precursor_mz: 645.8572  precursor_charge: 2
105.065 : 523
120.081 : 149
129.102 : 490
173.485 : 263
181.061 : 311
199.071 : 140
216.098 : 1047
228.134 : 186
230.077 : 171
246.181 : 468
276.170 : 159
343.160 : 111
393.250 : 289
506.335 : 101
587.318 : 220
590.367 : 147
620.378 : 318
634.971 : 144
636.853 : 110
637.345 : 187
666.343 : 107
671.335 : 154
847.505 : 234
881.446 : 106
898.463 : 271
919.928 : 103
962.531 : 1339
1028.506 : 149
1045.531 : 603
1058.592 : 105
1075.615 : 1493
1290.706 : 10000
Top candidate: SQIDNINLFKV (firm)
Share of listed intensity explained: 87%
Bonds covered: 8 of 10
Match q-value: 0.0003
Order taken from the database: S1-Q2, N5-I6
Assignments:
- 246.181: y(2)
- 393.250: y(3)
- 506.335: y(4)
- 620.378: y(5)
- 847.505: y(7)
- 962.531: y(8)
- 1075.615: y(9)
- 216.098: b(2)
- 671.335: b(6)
- 898.463: b(8)
- 1045.531: b(9)
- 587.318: b(10)++
- 1058.592: y(9)-NH3
- 199.071: b(2)-NH3
- 1028.506: b(9)-NH3
- 636.853: prec-H2O++
- 637.345: prec-NH3++
- 1290.706: prec
- 343.160: internal-IDN
- 120.081: imm. F

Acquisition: Species of origin: Homo sapiens. Conditions of this sample: run type: fraction series; strain: SK-N-MC expressing HLA-A*02:01; material: cells; health: Ewing sarcoma; treatment: untreated; extract: HLA class I peptides (bb7.2 immunoprecipitation); fraction: 10. Data were acquired on peptides that had not been treated with a protease. Run on Orbitrap Fusion.